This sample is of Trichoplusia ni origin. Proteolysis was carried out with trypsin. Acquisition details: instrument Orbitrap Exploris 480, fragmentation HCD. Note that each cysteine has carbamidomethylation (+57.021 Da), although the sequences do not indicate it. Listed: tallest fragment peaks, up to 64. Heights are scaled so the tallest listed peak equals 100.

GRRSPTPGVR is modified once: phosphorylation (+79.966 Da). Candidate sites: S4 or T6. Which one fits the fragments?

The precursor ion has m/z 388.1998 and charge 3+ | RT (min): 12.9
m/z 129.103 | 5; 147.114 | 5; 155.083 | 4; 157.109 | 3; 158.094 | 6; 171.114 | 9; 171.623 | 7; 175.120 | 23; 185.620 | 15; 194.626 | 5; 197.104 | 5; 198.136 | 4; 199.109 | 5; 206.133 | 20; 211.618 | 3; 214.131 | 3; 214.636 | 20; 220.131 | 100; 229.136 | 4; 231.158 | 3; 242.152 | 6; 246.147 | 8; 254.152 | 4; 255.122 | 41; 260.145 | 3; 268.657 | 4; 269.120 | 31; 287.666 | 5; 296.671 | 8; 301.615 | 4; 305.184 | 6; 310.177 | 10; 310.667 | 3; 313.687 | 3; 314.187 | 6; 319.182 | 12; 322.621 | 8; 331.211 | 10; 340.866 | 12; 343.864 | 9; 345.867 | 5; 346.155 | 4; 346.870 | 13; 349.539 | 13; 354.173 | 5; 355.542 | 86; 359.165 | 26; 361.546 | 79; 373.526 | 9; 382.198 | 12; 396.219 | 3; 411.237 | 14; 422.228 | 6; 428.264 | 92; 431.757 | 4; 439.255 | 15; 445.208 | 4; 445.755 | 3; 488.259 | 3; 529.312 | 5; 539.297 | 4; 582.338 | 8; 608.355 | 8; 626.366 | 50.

A modification at S4 accounts for b4++ at 269.120, y5 at 529.312 and y6 at 626.366, whereas one at T6 does not. So it is S4: GRRS(+79.97)PTPGVR.

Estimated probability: 99%
Ion assignments: 175.12 is y1, 331.21 is y3, 428.26 is y4, 214.64 is y4++, 529.31 is y5, 626.37 is y6, 313.69 is y6++, 214.13 is b2, 185.62 is b3++, 269.12 is b4++, 445.21 is b8++, 157.11 is y1-H2O, 158.09 is y1-NH3, 314.19 is y3-NH3, 411.24 is y4-NH3, 608.36 is y6-H2O, 197.10 is b2-NH3, 439.26 is b4-H3PO4, 220.13 is b4-H3PO4++, 268.66 is b5-H3PO4++, 319.18 is b6-H3PO4++, 359.17 is b6-H2O++, 396.22 is b8-H3PO4++, 445.76 is b9-H3PO4++, 355.54 is parent-H3PO4+++, 382.20 is parent-H2O+++, 155.08 is PG internal, 171.11 is PT-CO internal, 199.11 is PT internal, 254.15 is PGV internal